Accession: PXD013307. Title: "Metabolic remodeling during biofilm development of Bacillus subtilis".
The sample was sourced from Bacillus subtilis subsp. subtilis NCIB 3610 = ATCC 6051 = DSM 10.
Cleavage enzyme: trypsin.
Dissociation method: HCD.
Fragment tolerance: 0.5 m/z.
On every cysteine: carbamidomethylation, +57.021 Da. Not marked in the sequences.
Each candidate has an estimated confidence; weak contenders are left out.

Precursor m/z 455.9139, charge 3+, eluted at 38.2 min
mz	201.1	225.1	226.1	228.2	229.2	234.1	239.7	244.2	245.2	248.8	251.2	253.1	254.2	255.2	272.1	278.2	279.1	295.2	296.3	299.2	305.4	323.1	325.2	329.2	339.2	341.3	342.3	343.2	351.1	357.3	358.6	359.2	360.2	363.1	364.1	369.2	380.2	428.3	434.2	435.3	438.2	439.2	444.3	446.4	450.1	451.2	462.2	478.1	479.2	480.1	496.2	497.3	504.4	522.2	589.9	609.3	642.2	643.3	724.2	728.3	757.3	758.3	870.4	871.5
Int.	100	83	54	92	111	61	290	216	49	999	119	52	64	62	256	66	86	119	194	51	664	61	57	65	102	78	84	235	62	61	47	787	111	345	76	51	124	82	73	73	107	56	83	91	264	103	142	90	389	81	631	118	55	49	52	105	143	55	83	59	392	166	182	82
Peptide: unidentified
Observed mass: 1364.720 Da